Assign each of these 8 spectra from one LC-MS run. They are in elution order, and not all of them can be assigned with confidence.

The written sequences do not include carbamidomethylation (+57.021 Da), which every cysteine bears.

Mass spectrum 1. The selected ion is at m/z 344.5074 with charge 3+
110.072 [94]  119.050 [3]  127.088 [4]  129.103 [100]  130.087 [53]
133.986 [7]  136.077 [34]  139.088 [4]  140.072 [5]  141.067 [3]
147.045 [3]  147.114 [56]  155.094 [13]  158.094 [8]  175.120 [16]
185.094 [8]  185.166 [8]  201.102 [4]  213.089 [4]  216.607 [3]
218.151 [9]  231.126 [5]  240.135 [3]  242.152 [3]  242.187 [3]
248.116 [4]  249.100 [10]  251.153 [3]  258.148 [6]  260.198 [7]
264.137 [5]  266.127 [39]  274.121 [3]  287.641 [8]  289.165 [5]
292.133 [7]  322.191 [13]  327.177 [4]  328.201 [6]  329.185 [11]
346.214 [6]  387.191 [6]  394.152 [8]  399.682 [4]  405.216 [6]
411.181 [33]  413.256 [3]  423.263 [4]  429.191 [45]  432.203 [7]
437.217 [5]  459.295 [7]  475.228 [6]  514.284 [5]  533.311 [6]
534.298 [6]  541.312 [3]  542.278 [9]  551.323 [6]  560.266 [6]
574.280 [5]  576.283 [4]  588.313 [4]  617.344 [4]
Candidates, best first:
- YNHSQINR (fair)
Peak identities:
110.072 [94][imm H]  119.050 [3][unknown]  127.088 [4][unknown]  129.103 [100][unknown]  130.087 [53][unknown]
133.986 [7][unknown]  136.077 [34][imm Y]  139.088 [4][unknown]  140.072 [5][unknown]  141.067 [3][unknown]
147.045 [3][unknown]  147.114 [56][unknown]  155.094 [13][unknown]  158.094 [8][y1-NH3+]  175.120 [16][y1+]
185.094 [8][unknown]  185.166 [8][unknown]  201.102 [4][unknown]  213.089 [4][unknown]  216.607 [3][unknown]
218.151 [9][unknown]  231.126 [5][unknown]  240.135 [3][unknown]  242.152 [3][unknown]  242.187 [3][unknown]
248.116 [4][unknown]  249.100 [10][unknown]  251.153 [3][unknown]  258.148 [6][unknown]  260.198 [7][unknown]
264.137 [5][unknown]  266.127 [39][unknown]  274.121 [3][unknown]  287.641 [8][unknown]  289.165 [5][y2+]
292.133 [7][unknown]  322.191 [13][unknown]  327.177 [4][unknown]  328.201 [6][unknown]  329.185 [11][internal SQI]
346.214 [6][unknown]  387.191 [6][unknown]  394.152 [8][unknown]  399.682 [4][unknown]  405.216 [6][unknown]
411.181 [33][unknown]  413.256 [3][unknown]  423.263 [4][unknown]  429.191 [45][b7++]  432.203 [7][unknown]
437.217 [5][unknown]  459.295 [7][unknown]  475.228 [6][unknown]  514.284 [5][unknown]  533.311 [6][unknown]
534.298 [6][unknown]  541.312 [3][unknown]  542.278 [9][unknown]  551.323 [6][unknown]  560.266 [6][unknown]
574.280 [5][unknown]  576.283 [4][unknown]  588.313 [4][unknown]  617.344 [4][y5+]

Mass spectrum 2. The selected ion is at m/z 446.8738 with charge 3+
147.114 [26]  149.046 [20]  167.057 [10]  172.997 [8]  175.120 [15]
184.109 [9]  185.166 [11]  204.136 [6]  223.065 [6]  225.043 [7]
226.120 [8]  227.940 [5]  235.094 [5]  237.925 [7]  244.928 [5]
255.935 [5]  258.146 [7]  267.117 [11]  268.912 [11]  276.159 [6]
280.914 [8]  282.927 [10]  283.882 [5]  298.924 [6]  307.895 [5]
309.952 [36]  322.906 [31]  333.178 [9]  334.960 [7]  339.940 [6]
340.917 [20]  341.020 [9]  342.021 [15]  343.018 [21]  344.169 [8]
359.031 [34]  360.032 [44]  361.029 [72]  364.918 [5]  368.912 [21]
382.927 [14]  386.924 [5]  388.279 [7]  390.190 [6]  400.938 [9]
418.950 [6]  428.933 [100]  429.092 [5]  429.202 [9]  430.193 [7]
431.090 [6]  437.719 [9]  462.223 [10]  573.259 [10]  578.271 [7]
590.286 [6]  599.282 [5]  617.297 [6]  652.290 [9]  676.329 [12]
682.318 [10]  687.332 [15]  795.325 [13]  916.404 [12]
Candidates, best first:
- MYKDNPQEGEK (good)
Modified residues: none | Share of listed intensity explained: 16% | Protein match: 3-hydroxyacyl-CoA dehydrogenase (3HCD, E9NYX5)
Peak identities:
147.114 [26][y1+]  149.046 [20][unknown]  167.057 [10][unknown]  172.997 [8][unknown]  175.120 [15][unknown]
184.109 [9][unknown]  185.166 [11][unknown]  204.136 [6][unknown]  223.065 [6][unknown]  225.043 [7][unknown]
226.120 [8][unknown]  227.940 [5][unknown]  235.094 [5][unknown]  237.925 [7][unknown]  244.928 [5][unknown]
255.935 [5][unknown]  258.146 [7][y2-H2O+]  267.117 [11][a2+]  268.912 [11][unknown]  276.159 [6][y2+]
280.914 [8][unknown]  282.927 [10][unknown]  283.882 [5][unknown]  298.924 [6][unknown]  307.895 [5][unknown]
309.952 [36][unknown]  322.906 [31][unknown]  333.178 [9][y3+]  334.960 [7][unknown]  339.940 [6][unknown]
340.917 [20][unknown]  341.020 [9][unknown]  342.021 [15][unknown]  343.018 [21][unknown]  344.169 [8][y6++]
359.031 [34][unknown]  360.032 [44][unknown]  361.029 [72][unknown]  364.918 [5][unknown]  368.912 [21][unknown]
382.927 [14][unknown]  386.924 [5][unknown]  388.279 [7][unknown]  390.190 [6][unknown]  400.938 [9][unknown]
418.950 [6][unknown]  428.933 [100][unknown]  429.092 [5][unknown]  429.202 [9][unknown]  430.193 [7][b7-H2O++]
431.090 [6][unknown]  437.719 [9][unknown]  462.223 [10][y4+]  573.259 [10][y5-NH3+]  578.271 [7][unknown]
590.286 [6][y5+]  599.282 [5][unknown]  617.297 [6][unknown]  652.290 [9][b5+]  676.329 [12][unknown]
682.318 [10][unknown]  687.332 [15][y6+]  795.325 [13][unknown]  916.404 [12][y8+]

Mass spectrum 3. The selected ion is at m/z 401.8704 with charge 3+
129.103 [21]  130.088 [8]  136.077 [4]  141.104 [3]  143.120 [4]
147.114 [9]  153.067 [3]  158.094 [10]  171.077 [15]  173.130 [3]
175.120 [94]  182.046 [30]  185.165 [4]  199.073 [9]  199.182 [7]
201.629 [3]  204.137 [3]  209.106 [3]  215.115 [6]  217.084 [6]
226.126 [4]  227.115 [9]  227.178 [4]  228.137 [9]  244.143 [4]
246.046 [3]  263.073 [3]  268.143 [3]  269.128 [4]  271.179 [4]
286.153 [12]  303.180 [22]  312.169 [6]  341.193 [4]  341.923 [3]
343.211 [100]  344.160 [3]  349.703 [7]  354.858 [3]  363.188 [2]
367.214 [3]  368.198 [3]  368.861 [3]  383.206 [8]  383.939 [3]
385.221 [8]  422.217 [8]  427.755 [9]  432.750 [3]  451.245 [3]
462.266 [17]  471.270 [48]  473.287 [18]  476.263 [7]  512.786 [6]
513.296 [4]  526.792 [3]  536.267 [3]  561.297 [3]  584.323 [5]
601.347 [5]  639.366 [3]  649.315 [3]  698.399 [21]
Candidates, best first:
- DM[Oxidation]SRPQAVQR (firm)
Modified residues: oxidation on M2 | Share of listed intensity explained: 47% | Protein match: 40S ribosomal protein S26 (RpS26, Q5UAL7)
Peak identities:
129.103 [21][unknown]  130.088 [8][unknown]  136.077 [4][unknown]  141.104 [3][unknown]  143.120 [4][unknown]
147.114 [9][unknown]  153.067 [3][unknown]  158.094 [10][y1-NH3+]  171.077 [15][unknown]  173.130 [3][unknown]
175.120 [94][y1+]  182.046 [30][unknown]  185.165 [4][unknown]  199.073 [9][b2-CH4SO+]  199.182 [7][unknown]
201.629 [3][y3++]  204.137 [3][unknown]  209.106 [3][unknown]  215.115 [6][unknown]  217.084 [6][unknown]
226.126 [4][unknown]  227.115 [9][unknown]  227.178 [4][unknown]  228.137 [9][internal VQ]  244.143 [4][internal SR]
246.046 [3][unknown]  263.073 [3][b2+]  268.143 [3][unknown]  269.128 [4][unknown]  271.179 [4][unknown]
286.153 [12][y2-NH3+]  303.180 [22][y2+]  312.169 [6][unknown]  341.193 [4][y6-NH3++]  341.923 [3][unknown]
343.211 [100][unknown]  344.160 [3][unknown]  349.703 [7][y6++]  354.858 [3][unknown]  363.188 [2][unknown]
367.214 [3][unknown]  368.198 [3][unknown]  368.861 [3][unknown]  383.206 [8][unknown]  383.939 [3][unknown]
385.221 [8][y3-NH3+]  422.217 [8][unknown]  427.755 [9][y7++]  432.750 [3][unknown]  451.245 [3][unknown]
462.266 [17][y8-H2O++]  471.270 [48][y8++]  473.287 [18][y4+]  476.263 [7][unknown]  512.786 [6][unknown]
513.296 [4][unknown]  526.792 [3][unknown]  536.267 [3][unknown]  561.297 [3][unknown]  584.323 [5][y5-NH3+]
601.347 [5][y5+]  639.366 [3][unknown]  649.315 [3][unknown]  698.399 [21][y6+]

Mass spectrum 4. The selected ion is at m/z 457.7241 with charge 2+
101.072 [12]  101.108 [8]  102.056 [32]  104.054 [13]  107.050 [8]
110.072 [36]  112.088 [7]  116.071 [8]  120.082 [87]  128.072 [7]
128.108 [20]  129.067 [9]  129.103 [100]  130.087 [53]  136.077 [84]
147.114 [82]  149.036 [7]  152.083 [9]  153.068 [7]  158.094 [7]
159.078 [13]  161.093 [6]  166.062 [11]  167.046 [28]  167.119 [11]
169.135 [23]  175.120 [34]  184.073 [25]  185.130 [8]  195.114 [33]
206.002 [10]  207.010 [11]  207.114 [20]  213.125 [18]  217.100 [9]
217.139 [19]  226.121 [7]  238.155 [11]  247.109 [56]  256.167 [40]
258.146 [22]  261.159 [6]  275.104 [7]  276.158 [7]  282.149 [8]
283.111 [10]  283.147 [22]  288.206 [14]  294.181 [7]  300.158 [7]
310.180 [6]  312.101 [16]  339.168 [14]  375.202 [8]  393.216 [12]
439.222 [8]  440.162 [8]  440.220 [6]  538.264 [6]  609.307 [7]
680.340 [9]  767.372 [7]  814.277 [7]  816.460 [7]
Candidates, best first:
- FSAAYNNK (firm)
Modified residues: none | Share of listed intensity explained: 40% | Protein match: Tumor suppressor candidate 3 (A0A8R2M0A9)
Peak identities:
101.072 [12][unknown]  101.108 [8][imm K]  102.056 [32][unknown]  104.054 [13][unknown]  107.050 [8][unknown]
110.072 [36][unknown]  112.088 [7][unknown]  116.071 [8][unknown]  120.082 [87][imm F]  128.072 [7][unknown]
128.108 [20][unknown]  129.067 [9][unknown]  129.103 [100][y1-H2O+]  130.087 [53][y1-NH3+]  136.077 [84][imm Y]
147.114 [82][y1+]  149.036 [7][unknown]  152.083 [9][unknown]  153.068 [7][unknown]  158.094 [7][unknown]
159.078 [13][unknown]  161.093 [6][unknown]  166.062 [11][unknown]  167.046 [28][unknown]  167.119 [11][unknown]
169.135 [23][unknown]  175.120 [34][unknown]  184.073 [25][unknown]  185.130 [8][unknown]  195.114 [33][unknown]
206.002 [10][unknown]  207.010 [11][unknown]  207.114 [20][a2+]  213.125 [18][unknown]  217.100 [9][b2-H2O+]
217.139 [19][unknown]  226.121 [7][unknown]  238.155 [11][unknown]  247.109 [56][unknown]  256.167 [40][unknown]
258.146 [22][unknown]  261.159 [6][y2+]  275.104 [7][unknown]  276.158 [7][unknown]  282.149 [8][unknown]
283.111 [10][unknown]  283.147 [22][unknown]  288.206 [14][unknown]  294.181 [7][unknown]  300.158 [7][unknown]
310.180 [6][unknown]  312.101 [16][unknown]  339.168 [14][unknown]  375.202 [8][y3+]  393.216 [12][unknown]
439.222 [8][unknown]  440.162 [8][unknown]  440.220 [6][unknown]  538.264 [6][y4+]  609.307 [7][y5+]
680.340 [9][y6+]  767.372 [7][y7+]  814.277 [7][unknown]  816.460 [7][unknown]

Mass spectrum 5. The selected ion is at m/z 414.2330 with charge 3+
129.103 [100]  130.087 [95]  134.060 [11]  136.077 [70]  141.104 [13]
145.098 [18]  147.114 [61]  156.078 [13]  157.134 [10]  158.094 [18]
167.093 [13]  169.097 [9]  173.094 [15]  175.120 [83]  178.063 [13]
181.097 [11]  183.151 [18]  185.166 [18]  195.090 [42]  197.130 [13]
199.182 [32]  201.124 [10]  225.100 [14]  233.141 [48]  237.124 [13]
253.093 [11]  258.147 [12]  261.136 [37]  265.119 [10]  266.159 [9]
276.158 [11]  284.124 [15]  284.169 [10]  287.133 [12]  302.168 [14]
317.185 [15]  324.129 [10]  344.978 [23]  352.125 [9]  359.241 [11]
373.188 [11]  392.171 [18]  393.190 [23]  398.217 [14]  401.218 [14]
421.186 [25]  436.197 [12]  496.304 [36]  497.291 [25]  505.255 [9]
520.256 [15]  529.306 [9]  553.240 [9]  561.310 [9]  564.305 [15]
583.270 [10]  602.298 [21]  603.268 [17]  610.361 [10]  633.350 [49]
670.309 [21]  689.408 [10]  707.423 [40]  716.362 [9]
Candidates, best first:
- IPADHPLVGGHK (firm)
Modified residues: none | Share of listed intensity explained: 30%
Peak identities:
129.103 [100][y1-H2O+]  130.087 [95][y1-NH3+]  134.060 [11][unknown]  136.077 [70][unknown]  141.104 [13][unknown]
145.098 [18][unknown]  147.114 [61][y1+]  156.078 [13][unknown]  157.134 [10][unknown]  158.094 [18][unknown]
167.093 [13][unknown]  169.097 [9][unknown]  173.094 [15][unknown]  175.120 [83][unknown]  178.063 [13][unknown]
181.097 [11][unknown]  183.151 [18][a2+]  185.166 [18][unknown]  195.090 [42][unknown]  197.130 [13][unknown]
199.182 [32][unknown]  201.124 [10][unknown]  225.100 [14][unknown]  233.141 [48][unknown]  237.124 [13][unknown]
253.093 [11][unknown]  258.147 [12][unknown]  261.136 [37][unknown]  265.119 [10][unknown]  266.159 [9][unknown]
276.158 [11][unknown]  284.124 [15][internal PAD]  284.169 [10][y2+]  287.133 [12][unknown]  302.168 [14][unknown]
317.185 [15][unknown]  324.129 [10][unknown]  344.978 [23][unknown]  352.125 [9][unknown]  359.241 [11][unknown]
373.188 [11][unknown]  392.171 [18][unknown]  393.190 [23][unknown]  398.217 [14][y4+]  401.218 [14][unknown]
421.186 [25][internal PADH]  436.197 [12][unknown]  496.304 [36][unknown]  497.291 [25][y5+]  505.255 [9][unknown]
520.256 [15][unknown]  529.306 [9][unknown]  553.240 [9][unknown]  561.310 [9][unknown]  564.305 [15][y11++]
583.270 [10][unknown]  602.298 [21][unknown]  603.268 [17][unknown]  610.361 [10][unknown]  633.350 [49][unknown]
670.309 [21][unknown]  689.408 [10][unknown]  707.423 [40][y7+]  716.362 [9][unknown]

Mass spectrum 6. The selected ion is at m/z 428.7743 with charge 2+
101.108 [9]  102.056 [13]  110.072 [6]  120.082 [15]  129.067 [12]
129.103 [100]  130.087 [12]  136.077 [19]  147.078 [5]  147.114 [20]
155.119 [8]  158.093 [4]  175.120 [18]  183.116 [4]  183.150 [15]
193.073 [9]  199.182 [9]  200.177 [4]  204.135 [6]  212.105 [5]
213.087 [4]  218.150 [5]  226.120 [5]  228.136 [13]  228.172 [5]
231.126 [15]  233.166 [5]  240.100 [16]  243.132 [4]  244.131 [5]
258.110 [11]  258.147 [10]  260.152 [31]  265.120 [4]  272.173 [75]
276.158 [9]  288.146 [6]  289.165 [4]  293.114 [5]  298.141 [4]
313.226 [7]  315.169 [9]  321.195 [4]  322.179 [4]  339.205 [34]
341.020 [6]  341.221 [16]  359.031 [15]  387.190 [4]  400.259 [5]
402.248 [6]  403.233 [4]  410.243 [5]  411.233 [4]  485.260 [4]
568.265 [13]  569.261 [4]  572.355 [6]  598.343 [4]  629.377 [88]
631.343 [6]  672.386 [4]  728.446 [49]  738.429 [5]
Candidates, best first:
- KVGGLLGGR (firm)
Modified residues: none | Share of listed intensity explained: 27%
Peak identities:
101.108 [9][a1+]  102.056 [13][unknown]  110.072 [6][unknown]  120.082 [15][unknown]  129.067 [12][unknown]
129.103 [100][unknown]  130.087 [12][unknown]  136.077 [19][unknown]  147.078 [5][unknown]  147.114 [20][unknown]
155.119 [8][unknown]  158.093 [4][y1-NH3+]  175.120 [18][y1+]  183.116 [4][unknown]  183.150 [15][unknown]
193.073 [9][unknown]  199.182 [9][unknown]  200.177 [4][a2+]  204.135 [6][unknown]  212.105 [5][unknown]
213.087 [4][unknown]  218.150 [5][unknown]  226.120 [5][unknown]  228.136 [13][internal GGL]  228.172 [5][b2+]
231.126 [15][unknown]  233.166 [5][unknown]  240.100 [16][unknown]  243.132 [4][unknown]  244.131 [5][unknown]
258.110 [11][unknown]  258.147 [10][unknown]  260.152 [31][unknown]  265.120 [4][unknown]  272.173 [75][unknown]
276.158 [9][unknown]  288.146 [6][unknown]  289.165 [4][y3+]  293.114 [5][unknown]  298.141 [4][unknown]
313.226 [7][unknown]  315.169 [9][unknown]  321.195 [4][unknown]  322.179 [4][unknown]  339.205 [34][unknown]
341.020 [6][unknown]  341.221 [16][internal GGLL]  359.031 [15][unknown]  387.190 [4][unknown]  400.259 [5][unknown]
402.248 [6][y4+]  403.233 [4][unknown]  410.243 [5][unknown]  411.233 [4][unknown]  485.260 [4][unknown]
568.265 [13][unknown]  569.261 [4][unknown]  572.355 [6][y6+]  598.343 [4][unknown]  629.377 [88][y7+]
631.343 [6][unknown]  672.386 [4][unknown]  728.446 [49][y8+]  738.429 [5][unknown]

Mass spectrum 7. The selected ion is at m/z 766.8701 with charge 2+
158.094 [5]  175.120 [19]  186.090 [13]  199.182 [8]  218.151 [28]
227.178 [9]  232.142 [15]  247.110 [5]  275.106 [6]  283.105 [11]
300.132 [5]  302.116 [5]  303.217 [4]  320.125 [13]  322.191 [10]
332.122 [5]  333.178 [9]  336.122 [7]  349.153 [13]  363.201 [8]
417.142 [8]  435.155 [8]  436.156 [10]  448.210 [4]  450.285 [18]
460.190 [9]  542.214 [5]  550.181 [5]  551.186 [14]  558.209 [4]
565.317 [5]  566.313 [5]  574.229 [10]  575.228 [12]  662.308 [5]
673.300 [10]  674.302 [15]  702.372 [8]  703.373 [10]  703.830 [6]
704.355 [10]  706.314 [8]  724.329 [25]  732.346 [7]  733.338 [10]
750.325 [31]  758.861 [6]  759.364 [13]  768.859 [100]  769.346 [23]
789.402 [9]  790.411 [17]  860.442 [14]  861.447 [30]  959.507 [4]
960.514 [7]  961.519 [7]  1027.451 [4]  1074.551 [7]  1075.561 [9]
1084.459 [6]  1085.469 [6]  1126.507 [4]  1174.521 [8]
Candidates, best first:
- [Gln->pyro-Glu]-QYGQNVASHDFRK (good)
Modified residues: cyclisation to pyroglutamate on the N-terminus | Share of listed intensity explained: 14% | Protein match: Egg-specific protein (693022, Q17219)
Peak identities:
158.094 [5][unknown]  175.120 [19][unknown]  186.090 [13][unknown]  199.182 [8][unknown]  218.151 [28][unknown]
227.178 [9][unknown]  232.142 [15][unknown]  247.110 [5][a2+]  275.106 [6][b2+]  283.105 [11][unknown]
300.132 [5][unknown]  302.116 [5][unknown]  303.217 [4][y2+]  320.125 [13][unknown]  322.191 [10][unknown]
332.122 [5][b3+]  333.178 [9][unknown]  336.122 [7][unknown]  349.153 [13][unknown]  363.201 [8][unknown]
417.142 [8][unknown]  435.155 [8][unknown]  436.156 [10][unknown]  448.210 [4][unknown]  450.285 [18][y3+]
460.190 [9][b4+]  542.214 [5][unknown]  550.181 [5][unknown]  551.186 [14][unknown]  558.209 [4][unknown]
565.317 [5][y4+]  566.313 [5][unknown]  574.229 [10][b5+]  575.228 [12][unknown]  662.308 [5][unknown]
673.300 [10][b6+]  674.302 [15][unknown]  702.372 [8][y5+]  703.373 [10][unknown]  703.830 [6][unknown]
704.355 [10][unknown]  706.314 [8][unknown]  724.329 [25][unknown]  732.346 [7][unknown]  733.338 [10][unknown]
750.325 [31][unknown]  758.861 [6][unknown]  759.364 [13][unknown]  768.859 [100][unknown]  769.346 [23][unknown]
789.402 [9][y6+]  790.411 [17][unknown]  860.442 [14][y7+]  861.447 [30][unknown]  959.507 [4][y8+]
960.514 [7][unknown]  961.519 [7][unknown]  1027.451 [4][unknown]  1074.551 [7][unknown]  1075.561 [9][unknown]
1084.459 [6][unknown]  1085.469 [6][unknown]  1126.507 [4][unknown]  1174.521 [8][unknown]

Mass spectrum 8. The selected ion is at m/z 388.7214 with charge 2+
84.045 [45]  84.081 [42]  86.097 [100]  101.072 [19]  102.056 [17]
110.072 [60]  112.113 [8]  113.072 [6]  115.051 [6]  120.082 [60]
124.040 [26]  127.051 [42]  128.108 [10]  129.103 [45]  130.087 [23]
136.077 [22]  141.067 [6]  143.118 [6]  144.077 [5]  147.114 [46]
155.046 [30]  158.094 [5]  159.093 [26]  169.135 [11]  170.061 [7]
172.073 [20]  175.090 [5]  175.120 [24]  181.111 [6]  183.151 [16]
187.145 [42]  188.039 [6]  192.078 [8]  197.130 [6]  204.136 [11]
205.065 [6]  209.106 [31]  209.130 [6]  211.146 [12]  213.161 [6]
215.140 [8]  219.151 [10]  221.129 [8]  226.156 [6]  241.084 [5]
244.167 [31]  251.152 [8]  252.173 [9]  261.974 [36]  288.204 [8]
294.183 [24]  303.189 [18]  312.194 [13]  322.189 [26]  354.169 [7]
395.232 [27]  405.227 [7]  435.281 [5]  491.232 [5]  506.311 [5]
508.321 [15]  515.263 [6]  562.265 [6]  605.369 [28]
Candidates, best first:
- GNPLTFK (firm)
Modified residues: none | Share of listed intensity explained: 41% | Protein match: peptidylprolyl isomerase (A0A8R1WK12)
Peak identities:
84.045 [45][unknown]  84.081 [42][imm K-NH3]  86.097 [100][imm L/I]  101.072 [19][unknown]  102.056 [17][unknown]
110.072 [60][unknown]  112.113 [8][unknown]  113.072 [6][unknown]  115.051 [6][unknown]  120.082 [60][imm F]
124.040 [26][unknown]  127.051 [42][unknown]  128.108 [10][unknown]  129.103 [45][y1-H2O+]  130.087 [23][y1-NH3+]
136.077 [22][unknown]  141.067 [6][unknown]  143.118 [6][unknown]  144.077 [5][a2+]  147.114 [46][y1+]
155.046 [30][b2-NH3+]  158.094 [5][unknown]  159.093 [26][unknown]  169.135 [11][unknown]  170.061 [7][unknown]
172.073 [20][b2+]  175.090 [5][unknown]  175.120 [24][unknown]  181.111 [6][unknown]  183.151 [16][unknown]
187.145 [42][unknown]  188.039 [6][unknown]  192.078 [8][unknown]  197.130 [6][unknown]  204.136 [11][unknown]
205.065 [6][unknown]  209.106 [31][unknown]  209.130 [6][unknown]  211.146 [12][unknown]  213.161 [6][unknown]
215.140 [8][unknown]  219.151 [10][unknown]  221.129 [8][unknown]  226.156 [6][unknown]  241.084 [5][unknown]
244.167 [31][unknown]  251.152 [8][unknown]  252.173 [9][unknown]  261.974 [36][unknown]  288.204 [8][unknown]
294.183 [24][y2+]  303.189 [18][y5++]  312.194 [13][internal PLT]  322.189 [26][unknown]  354.169 [7][unknown]
395.232 [27][y3+]  405.227 [7][unknown]  435.281 [5][unknown]  491.232 [5][unknown]  506.311 [5][unknown]
508.321 [15][y4+]  515.263 [6][unknown]  562.265 [6][unknown]  605.369 [28][y5+]

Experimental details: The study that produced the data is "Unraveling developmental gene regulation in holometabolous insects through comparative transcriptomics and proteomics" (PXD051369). Sample source (organism): Bombyx mori. Peptides were generated by digestion with trypsin. Instrument used: Orbitrap Exploris 480. Fragmentation used: HCD.